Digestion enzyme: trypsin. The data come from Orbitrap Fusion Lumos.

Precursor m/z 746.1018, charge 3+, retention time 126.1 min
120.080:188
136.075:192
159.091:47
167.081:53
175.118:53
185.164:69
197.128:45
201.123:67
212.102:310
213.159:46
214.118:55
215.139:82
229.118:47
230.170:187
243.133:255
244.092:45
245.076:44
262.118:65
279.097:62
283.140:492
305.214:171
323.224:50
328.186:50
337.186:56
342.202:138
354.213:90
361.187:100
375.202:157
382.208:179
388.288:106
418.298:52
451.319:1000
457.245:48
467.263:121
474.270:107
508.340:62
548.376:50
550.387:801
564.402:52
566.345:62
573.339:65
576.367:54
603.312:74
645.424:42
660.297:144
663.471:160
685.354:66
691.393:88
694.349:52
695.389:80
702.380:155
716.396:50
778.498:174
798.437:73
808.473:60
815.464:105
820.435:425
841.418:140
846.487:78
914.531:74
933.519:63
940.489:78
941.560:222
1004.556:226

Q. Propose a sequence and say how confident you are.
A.
1) IEVVNFLVPNAVYDIVK(tmtpro), 99%

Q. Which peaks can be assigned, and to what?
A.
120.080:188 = immonium F
136.075:192 = immonium Y
159.091:47 = ?
167.081:53 = ?
175.118:53 = ?
185.164:69 = LV-CO internal
197.128:45 = VP internal
201.123:67 = EV-CO internal
212.102:310 = PN internal
213.159:46 = LV internal
214.118:55 = VN internal
215.139:82 = a2
229.118:47 = EV internal
230.170:187 = ?
243.133:255 = b2
244.092:45 = ?
245.076:44 = ?
262.118:65 = NF internal
279.097:62 = YD internal
283.140:492 = PNA internal
305.214:171 = whole tag
323.224:50 = ?
328.186:50 = EVV internal
337.186:56 = ?
342.202:138 = b3
354.213:90 = ?
361.187:100 = VNF internal
375.202:157 = NFL internal
382.208:179 = VPNA internal
388.288:106 = ?
418.298:52 = ?
451.319:1000 = y1
457.245:48 = ?
467.263:121 = ?
474.270:107 = VNFL internal
508.340:62 = ?
548.376:50 = ?
550.387:801 = y2
564.402:52 = ?
566.345:62 = ?
573.339:65 = ?
576.367:54 = ?
603.312:74 = ?
645.424:42 = ?
660.297:144 = PNAVYD internal
663.471:160 = y3
685.354:66 = b6-NH3
691.393:88 = ?
694.349:52 = ?
695.389:80 = ?
702.380:155 = b6
716.396:50 = ?
778.498:174 = y4
798.437:73 = b7-NH3
808.473:60 = ?
815.464:105 = b7
820.435:425 = ?
841.418:140 = ?
846.487:78 = ?
914.531:74 = b8
933.519:63 = ?
940.489:78 = ?
941.560:222 = y5
1004.556:226 = ?

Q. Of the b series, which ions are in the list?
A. b2, b3, b6, b7 and b8.

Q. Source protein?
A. Erlin-2 (Erlin2, Q8BFZ9), residues 89 to 105.